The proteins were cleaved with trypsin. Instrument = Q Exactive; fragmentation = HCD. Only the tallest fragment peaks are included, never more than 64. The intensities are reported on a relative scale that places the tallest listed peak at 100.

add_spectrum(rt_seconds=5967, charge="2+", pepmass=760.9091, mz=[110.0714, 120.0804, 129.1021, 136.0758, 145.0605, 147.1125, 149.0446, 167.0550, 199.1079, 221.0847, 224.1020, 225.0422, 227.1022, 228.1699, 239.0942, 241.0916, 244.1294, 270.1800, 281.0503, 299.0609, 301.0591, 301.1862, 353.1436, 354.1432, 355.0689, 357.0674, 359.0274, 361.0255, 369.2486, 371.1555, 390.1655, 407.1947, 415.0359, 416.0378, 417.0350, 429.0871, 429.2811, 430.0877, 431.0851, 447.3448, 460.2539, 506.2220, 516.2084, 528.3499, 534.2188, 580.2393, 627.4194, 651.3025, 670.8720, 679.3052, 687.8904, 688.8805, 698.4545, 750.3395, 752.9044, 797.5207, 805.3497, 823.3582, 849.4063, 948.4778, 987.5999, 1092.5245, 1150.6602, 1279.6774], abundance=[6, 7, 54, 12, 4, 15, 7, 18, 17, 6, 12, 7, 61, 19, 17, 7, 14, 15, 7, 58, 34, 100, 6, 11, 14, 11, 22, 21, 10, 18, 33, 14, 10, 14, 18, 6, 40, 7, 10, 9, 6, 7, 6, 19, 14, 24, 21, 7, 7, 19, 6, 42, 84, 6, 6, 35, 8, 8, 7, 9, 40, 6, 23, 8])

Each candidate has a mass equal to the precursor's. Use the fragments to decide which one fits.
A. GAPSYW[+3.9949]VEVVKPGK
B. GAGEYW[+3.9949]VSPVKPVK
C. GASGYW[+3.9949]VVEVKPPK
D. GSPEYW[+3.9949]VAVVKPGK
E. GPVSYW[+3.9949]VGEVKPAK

D

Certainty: 90%
What each peak is:
129.1021 → y1-18
136.0758 → immonium Y
145.0605 → b2
147.1125 → y1
199.1079 → int(PE-28)
224.1020 → b3-18
227.1022 → int(PE)
228.1699 → int(VK)
270.1800 → int(VAV)
301.1862 → y3
353.1436 → b4-18
354.1432 → int(YW[+3.9949])
369.2486 → int(VAVV)
371.1555 → b4
390.1655 → int(PEY)
429.2811 → y4
460.2539 → int(W[+3.9949]VAV)
506.2220 → a5
516.2084 → b5-18
528.3499 → y5
534.2188 → b5
580.2393 → int(PEYW[+3.9949])
627.4194 → y6
679.3052 → int(PEYW[+3.9949]V)
688.8805 → y12^2+
698.4545 → y7
750.3395 → int(PEYW[+3.9949]VA)
797.5207 → y8
805.3497 → b7-18
823.3582 → b7
987.5999 → y9
1092.5245 → b10
1150.6602 → y10